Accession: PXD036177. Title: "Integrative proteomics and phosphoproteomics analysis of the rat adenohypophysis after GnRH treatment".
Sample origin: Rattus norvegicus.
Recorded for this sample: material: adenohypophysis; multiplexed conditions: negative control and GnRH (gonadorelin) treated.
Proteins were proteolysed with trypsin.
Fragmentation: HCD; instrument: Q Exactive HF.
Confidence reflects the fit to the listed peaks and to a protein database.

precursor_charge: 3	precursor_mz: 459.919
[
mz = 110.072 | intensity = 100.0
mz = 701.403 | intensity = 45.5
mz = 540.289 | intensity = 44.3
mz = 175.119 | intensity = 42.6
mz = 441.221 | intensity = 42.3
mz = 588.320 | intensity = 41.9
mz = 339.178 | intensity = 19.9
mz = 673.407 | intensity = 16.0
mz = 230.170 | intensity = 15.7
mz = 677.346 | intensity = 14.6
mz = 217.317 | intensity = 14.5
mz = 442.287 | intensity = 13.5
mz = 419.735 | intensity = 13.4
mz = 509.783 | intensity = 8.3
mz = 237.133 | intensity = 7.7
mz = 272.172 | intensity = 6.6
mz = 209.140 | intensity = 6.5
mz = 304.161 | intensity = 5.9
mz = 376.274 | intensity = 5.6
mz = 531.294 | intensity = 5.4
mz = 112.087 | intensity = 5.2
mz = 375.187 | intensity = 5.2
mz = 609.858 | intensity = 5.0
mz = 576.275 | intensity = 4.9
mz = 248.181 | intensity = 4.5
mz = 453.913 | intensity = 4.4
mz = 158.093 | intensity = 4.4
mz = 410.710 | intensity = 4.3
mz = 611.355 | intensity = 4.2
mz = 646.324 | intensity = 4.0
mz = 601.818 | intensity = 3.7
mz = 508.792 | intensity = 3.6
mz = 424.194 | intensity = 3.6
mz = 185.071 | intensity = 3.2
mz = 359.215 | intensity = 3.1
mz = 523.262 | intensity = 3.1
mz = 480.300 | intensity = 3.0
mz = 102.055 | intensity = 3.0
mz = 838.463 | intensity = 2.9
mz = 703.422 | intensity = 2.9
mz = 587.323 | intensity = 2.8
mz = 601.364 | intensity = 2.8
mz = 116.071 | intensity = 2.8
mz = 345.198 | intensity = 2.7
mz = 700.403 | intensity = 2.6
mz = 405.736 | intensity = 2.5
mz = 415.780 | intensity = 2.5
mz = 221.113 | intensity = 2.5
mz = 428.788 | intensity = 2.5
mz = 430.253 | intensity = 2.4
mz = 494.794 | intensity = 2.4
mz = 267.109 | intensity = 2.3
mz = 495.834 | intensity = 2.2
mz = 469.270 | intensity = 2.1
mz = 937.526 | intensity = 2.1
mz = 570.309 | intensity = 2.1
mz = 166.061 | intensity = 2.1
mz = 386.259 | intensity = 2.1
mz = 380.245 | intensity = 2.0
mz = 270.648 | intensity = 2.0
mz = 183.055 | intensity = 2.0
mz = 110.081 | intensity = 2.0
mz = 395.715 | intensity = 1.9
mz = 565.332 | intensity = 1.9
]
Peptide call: [TMT6plex]-EATGLHVHER - confident
Calculated mass: 1376.7364 Da
Matched intensity: 77%
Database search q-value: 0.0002
Source protein: AT-rich interactive domain-containing protein 2 (Arid2, D3ZJU0)
Interpreted peaks:
mz,ion
175.119,y1
304.161,y2
441.221,y3
221.113,y3^2
540.289,y4
270.648,y4^2
677.346,y5
339.178,y5^2
359.215,b1
430.253,b2
531.294,b3
588.320,b4
701.403,b5
838.463,b6
419.735,b6^2
937.526,b7
469.270,b7^2
158.093,y1-NH3
424.194,y3-NH3
523.262,y4-NH3
570.309,b4-H2O
673.407,a5
453.913,precursor-H2O^3
209.140,int(HV-CO)
237.133,int(HV)
267.109,int(HE)
102.055,immonium E
110.072,immonium H
112.087,immonium R-NH3
230.170,intact tag